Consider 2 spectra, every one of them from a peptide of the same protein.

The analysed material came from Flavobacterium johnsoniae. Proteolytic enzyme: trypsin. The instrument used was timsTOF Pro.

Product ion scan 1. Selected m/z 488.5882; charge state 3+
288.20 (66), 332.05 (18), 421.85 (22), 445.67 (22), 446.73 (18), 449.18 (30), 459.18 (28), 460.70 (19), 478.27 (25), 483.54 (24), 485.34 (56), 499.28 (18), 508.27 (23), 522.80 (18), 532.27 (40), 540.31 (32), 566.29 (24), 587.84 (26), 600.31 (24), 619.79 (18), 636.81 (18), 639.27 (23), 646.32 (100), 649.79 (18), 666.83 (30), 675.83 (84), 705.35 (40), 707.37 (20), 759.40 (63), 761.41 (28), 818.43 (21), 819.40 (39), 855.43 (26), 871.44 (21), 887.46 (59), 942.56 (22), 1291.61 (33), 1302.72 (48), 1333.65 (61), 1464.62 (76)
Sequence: LGYDKQLNEDLR
Estimated probability: 99%
Lower-ranked matches: nothing close
Ion assignments:
288.20	y2
499.28	y8-H2O²⁺
508.27	y8²⁺
532.27	y4
636.81	b11-NH3²⁺
666.83	y11-H2O²⁺
675.83	y11²⁺
705.35	b6
759.40	y6
818.43	b7
887.46	y7

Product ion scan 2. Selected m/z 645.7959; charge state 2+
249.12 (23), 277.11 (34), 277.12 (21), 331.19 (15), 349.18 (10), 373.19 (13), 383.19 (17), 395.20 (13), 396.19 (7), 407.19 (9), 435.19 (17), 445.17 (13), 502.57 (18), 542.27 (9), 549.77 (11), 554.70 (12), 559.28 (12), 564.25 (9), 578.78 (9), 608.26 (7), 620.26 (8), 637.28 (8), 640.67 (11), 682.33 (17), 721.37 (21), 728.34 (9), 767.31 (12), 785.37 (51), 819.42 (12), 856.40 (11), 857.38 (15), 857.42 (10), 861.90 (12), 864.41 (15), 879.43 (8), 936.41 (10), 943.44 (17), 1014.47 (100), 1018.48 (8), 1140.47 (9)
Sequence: FEASAGWFM[Oxidation]TK
Estimated probability: 99%
Lower-ranked matches: nothing close
Ion assignments:
249.12	a2
277.12	b2
395.20	y3
435.19	b4
542.27	y4
637.28	precursor-NH3²⁺
728.34	y5
785.37	y6
856.40	y7
879.43	y8-CH4SO
943.44	y8
1014.47	y9

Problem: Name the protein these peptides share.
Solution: Porin (SAMN05444388_101124, A0A1M5FVJ1).

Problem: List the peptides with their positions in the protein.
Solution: LGYDKQLNEDLR (255-266), FEASAGWFMTK (426-436).

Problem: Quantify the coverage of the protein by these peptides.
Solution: 5% of the protein: 23 of 483 residues.